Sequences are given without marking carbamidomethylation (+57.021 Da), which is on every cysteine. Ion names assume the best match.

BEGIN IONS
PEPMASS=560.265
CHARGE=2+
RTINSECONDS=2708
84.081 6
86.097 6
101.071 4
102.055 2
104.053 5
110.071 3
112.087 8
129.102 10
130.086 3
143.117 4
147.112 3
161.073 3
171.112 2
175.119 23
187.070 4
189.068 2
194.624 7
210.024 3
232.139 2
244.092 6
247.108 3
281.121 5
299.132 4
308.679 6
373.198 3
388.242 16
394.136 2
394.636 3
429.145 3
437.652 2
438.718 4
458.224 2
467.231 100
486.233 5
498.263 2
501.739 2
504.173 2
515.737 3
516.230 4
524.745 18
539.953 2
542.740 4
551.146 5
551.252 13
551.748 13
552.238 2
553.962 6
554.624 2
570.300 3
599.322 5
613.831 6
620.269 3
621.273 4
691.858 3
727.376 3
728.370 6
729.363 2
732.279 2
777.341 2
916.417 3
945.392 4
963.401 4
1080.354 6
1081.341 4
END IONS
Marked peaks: 175.119 [y(1)] | 388.242 [y(3)] | 308.679 [y(5)(2+)] | 373.198 [y(6)(2+)] | 438.718 [y(7)(2+)] | 467.231 [y(8)(2+)] | 524.745 [y(9)(2+)] | 187.070 [b(2)] | 244.092 [b(3)] | 504.173 [b(5)] | 732.279 [b(7)] | 945.392 [b(9)] | 486.233 [y(4)-NH3] | 599.322 [y(5)-NH3] | 727.376 [y(6)-H2O] | 728.370 [y(6)-NH3] | 916.417 [y(8)-NH3] | 458.224 [y(8)-H2O(2+)] | 515.737 [y(9)-H2O(2+)] | 516.230 [y(9)-NH3(2+)] | 551.252 [precursor-H2O(2+)] | 551.748 [precursor-NH3(2+)] | 161.073 [internal GM-CO] | 189.068 [internal GM] | 86.097 [immonium L/I] | 102.055 [immonium E] | 104.053 [immonium M] | 112.087 [immonium R-NH3]
Ranked matches: {"AN(deam)GMELDGRR": 0.99}
PTMs: deamidation on N2
Formula: C43H74N16O17S
Bonds covered: 7 of 9
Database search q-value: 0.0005
Precursor neutral mass: 1118.515 Da
Order taken from the database: L6-D7, G8-R9

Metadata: Species in the dataset: Homo sapiens and Mus musculus. Proteins were subjected to digestion with trypsin. What were the spectra measured on? Q Exactive.